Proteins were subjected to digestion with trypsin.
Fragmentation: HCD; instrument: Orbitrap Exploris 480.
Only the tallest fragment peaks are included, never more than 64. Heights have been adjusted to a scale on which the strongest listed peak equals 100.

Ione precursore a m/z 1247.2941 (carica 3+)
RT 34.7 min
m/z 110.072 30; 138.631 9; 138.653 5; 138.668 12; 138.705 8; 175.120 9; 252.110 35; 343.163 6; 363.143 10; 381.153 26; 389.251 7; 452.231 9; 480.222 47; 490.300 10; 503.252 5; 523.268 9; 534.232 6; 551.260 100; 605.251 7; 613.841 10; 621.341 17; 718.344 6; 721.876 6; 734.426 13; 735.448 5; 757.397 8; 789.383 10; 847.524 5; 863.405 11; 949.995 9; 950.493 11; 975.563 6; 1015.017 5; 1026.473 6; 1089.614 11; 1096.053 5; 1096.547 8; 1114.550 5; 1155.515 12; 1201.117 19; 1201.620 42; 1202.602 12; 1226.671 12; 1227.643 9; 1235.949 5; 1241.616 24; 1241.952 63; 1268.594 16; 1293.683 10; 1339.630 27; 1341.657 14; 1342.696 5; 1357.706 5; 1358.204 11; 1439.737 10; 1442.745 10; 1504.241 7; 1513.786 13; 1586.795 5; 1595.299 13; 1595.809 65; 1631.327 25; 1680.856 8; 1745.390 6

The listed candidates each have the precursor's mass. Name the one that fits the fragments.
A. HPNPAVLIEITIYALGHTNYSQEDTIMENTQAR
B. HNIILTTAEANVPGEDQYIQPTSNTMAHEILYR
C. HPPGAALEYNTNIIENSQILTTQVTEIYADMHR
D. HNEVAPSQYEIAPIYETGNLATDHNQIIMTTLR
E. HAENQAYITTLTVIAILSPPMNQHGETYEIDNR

It is D, HNEVAPSQYEIAPIYETGNLATDHNQIIMTTLR.

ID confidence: confident, 99%
Interpreted peaks: 175.120 is y1; 389.251 is y3; 490.300 is y4; 621.341 is y5; 734.426 is y6; 975.563 is y8; 1089.614 is y9; 1226.671 is y10; 613.841 is y10++; 1442.745 is y12; 721.876 is y12++; 1513.786 is y13; 757.397 is y13++; 949.995 is y17++; 1096.053 is y19++; 1201.117 is y21++; 1357.706 is y24++; 1595.299 is y28++; 252.110 is b2; 381.153 is b3; 480.222 is b4; 551.260 is b5; 863.405 is b8; 1026.473 is b9; 1155.515 is b10; 1268.594 is b11; 1339.630 is b12; 1586.795 is y28-NH3++; 363.143 is b3-H2O; 534.232 is b5-NH3; 452.231 is a4; 523.268 is a5; 1241.616 is prec-NH3+++; 343.163 is int. NEV; 503.252 is int. PIYE; 718.344 is int. PSQYEI; 110.072 is immonium H; 950.493 is y17++ iso1; 1096.547 is y19++ iso1; 1201.620 is y21++ iso1; 1241.952 is prec-NH3+++ iso1; 1358.204 is y24++ iso1